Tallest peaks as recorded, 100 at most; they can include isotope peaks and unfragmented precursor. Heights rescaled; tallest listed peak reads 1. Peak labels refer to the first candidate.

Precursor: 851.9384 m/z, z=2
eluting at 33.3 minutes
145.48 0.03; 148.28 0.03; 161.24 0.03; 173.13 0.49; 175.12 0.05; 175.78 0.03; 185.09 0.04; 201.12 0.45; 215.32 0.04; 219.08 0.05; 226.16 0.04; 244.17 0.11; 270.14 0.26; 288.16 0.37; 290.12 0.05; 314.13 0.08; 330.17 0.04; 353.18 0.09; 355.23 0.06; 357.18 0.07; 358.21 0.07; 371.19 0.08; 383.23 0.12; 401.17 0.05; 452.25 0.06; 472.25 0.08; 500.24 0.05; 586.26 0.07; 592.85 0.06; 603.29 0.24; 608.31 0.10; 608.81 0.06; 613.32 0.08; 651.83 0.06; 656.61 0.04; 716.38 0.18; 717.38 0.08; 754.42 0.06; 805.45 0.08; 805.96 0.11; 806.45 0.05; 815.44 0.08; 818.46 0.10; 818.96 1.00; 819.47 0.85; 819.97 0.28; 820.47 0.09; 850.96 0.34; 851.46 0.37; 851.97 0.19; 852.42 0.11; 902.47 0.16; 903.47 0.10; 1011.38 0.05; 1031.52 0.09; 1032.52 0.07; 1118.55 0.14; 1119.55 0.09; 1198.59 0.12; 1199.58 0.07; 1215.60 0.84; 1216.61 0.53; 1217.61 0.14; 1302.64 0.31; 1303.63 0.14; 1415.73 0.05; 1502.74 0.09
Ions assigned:
mz,ion
244.17,y2 +PK
358.21,y3 +N
472.25,y4 +N
603.29,y5 +M
716.38,y6 +I
815.44,y7 +V
902.47,y8 +S
1031.52,y9 +E
1118.55,y10 +S
1215.60,y11 +P
608.31,y11^2
1302.64,y12 +S
651.83,y12^2
1415.73,y13 +L
1502.74,y14 +S
201.12,b2 +TV
288.16,b3 +S
226.16,y2-H2O
586.26,y5-NH3
1198.59,y11-NH3
270.14,b3-H2O
383.23,b4-H2O
173.13,a2
185.09,int. SP
314.13,int. PSE
401.17,int. SPSE
500.24,int. PSESV
613.32,int. PSESVI
608.81,y11^2 M+1
717.38,y6 M+1
903.47,y8 M+1
1032.52,y9 M+1
1119.55,y10 M+1
1199.58,y11-NH3 M+1
1216.61,y11 M+1
1217.61,y11 M+2
1303.63,y12 M+1
Top hit: TVSLSPSESVIMNNPK [0.99]
Modified residues: none | Mass error: +0.9 ppm | Backbone bonds with an ion: 13 of 15 | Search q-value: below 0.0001 | Protein match: Candidate beta-glycosidase Glycoside hydrolase family 16 (Fjoh_2434, A5FH59) | Measured neutral mass: 1701.862 Da

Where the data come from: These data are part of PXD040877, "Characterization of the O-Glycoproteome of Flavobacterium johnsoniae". Sample organism: Flavobacterium johnsoniae UW101. The proteins had been digested by trypsin. What were the spectra measured on? Orbitrap Fusion Lumos.